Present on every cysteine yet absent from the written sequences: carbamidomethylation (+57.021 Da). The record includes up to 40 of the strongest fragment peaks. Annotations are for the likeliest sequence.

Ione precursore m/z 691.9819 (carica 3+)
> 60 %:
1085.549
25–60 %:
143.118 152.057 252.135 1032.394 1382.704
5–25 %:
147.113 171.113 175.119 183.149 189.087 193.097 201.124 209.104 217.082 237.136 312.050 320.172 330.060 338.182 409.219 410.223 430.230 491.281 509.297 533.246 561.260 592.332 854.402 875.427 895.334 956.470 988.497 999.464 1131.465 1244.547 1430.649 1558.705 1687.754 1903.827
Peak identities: 143.118 a2, 1032.394 y8, 1903.827 y17, 175.119 y1, 171.113 b2, 1131.465 y9, 533.246 y4, 1558.705 y14, 1244.547 y10, 1687.754 y15, 895.334 y7, 1430.649 y12
Best candidate: AVSEEGASVLVHCSDGWDR
ID confidence: 99%
Elemental formula: C86H132N26O32S
Mass error: +0.8 ppm
Explained intensity: 29%
Bonds covered: 10 of 18
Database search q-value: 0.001
Source protein: Phosphatidylinositol-3-phosphate phosphatase MTMR7 (Mtmr7, Q9Z2C9)
Neutral mass: 2072.924 Da
Stretches of unproven order: A1-V2, S3-E4, G6-A7, S8-V9, C13-D15, G16-D18

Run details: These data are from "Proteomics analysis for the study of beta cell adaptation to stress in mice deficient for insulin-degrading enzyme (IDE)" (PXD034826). The material is from Mus musculus. The sample: strain: NOD; material: pancreatic islets. Digestion protease: trypsin. Instrument | timsTOF. Where isotope peaks gave a fragment's charge, it was converted to its singly charged m/z.